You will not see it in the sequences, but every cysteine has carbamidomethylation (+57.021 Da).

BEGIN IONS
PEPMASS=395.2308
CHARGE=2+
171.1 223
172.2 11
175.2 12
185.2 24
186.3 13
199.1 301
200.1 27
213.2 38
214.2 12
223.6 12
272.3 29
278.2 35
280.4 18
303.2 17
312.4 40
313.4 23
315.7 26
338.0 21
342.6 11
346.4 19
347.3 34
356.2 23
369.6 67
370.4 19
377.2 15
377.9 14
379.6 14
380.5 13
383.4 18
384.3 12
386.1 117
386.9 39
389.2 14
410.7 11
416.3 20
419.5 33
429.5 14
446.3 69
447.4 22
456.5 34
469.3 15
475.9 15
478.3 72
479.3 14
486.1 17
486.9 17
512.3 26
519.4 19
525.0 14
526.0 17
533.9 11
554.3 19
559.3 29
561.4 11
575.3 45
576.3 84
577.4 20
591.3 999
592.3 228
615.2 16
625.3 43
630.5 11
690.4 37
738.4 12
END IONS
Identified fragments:
278.2: y(2)
478.3: y(4)
591.3: y(5)
690.4: y(6)
199.1: b(2)
512.3: b(5)
625.3: b(6)-H2O
171.1: a(2)
386.1: precursor-H2O²⁺
479.3: y(4)+i
592.3: y(5)+i
First choice: VVLAEMK 95%
Mods: none | Monoisotopic mass: 788.4466 Da | Error: +0.6 ppm | Matched intensity: 63% | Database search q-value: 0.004

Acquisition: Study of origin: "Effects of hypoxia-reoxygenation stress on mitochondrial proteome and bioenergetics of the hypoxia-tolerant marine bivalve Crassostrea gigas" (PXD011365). This one is from Magallana gigas. The sample: material: gill mitochondria; extract: phosphoprotein-enriched mitochondrial proteins. Protein cleavage by trypsin. Low-resolution MS/MS; allow 0.5 m/z on fragment masses.